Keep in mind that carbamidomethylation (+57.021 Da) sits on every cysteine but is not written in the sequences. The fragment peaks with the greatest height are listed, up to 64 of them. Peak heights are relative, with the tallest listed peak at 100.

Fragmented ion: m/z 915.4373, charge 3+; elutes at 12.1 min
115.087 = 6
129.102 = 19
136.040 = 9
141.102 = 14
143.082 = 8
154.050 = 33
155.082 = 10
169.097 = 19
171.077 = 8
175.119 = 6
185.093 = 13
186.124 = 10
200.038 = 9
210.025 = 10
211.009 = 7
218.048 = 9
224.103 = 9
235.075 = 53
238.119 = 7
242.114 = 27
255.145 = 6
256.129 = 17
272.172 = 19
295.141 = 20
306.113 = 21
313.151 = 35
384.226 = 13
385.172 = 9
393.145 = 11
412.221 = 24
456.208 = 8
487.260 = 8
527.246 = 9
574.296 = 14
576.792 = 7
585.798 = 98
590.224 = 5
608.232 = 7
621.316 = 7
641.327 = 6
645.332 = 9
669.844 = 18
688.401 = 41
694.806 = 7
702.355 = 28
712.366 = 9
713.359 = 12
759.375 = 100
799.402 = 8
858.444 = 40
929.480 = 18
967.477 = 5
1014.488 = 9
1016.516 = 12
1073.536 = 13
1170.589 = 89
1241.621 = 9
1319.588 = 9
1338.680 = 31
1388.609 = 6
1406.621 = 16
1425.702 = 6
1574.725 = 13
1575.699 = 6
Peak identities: y1 +R at 175.119, y2 +P at 272.172, b8 at 967.477, b11++ +GAG at 576.792, y2-NH3 at 255.145, y12-NH3 at 1170.589, y12-NH3++ at 585.798, y16-H2O at 1574.725, y16-NH3 at 1575.699
Potential peptides:
  PIHCGVRFGAGCGMGFGDGRGVGLGPR | 35%
  anything else | 65%
Neutral mass: 2743.290 Da

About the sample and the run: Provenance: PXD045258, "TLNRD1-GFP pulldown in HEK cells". Source organism: Homo sapiens. Recorded for this sample: strain: HEK293T; material: cell lysate; genotype: transient expression of GFP-TLNRD1; treatment: GFP-TLNRD1 bait; medium: DMEM with 10% fetal bovine serum; extract: GFP-Trap pulldown. Enzyme: trypsin. The fragmentation method was HCD, and the measurements were made on Orbitrap Fusion Lumos.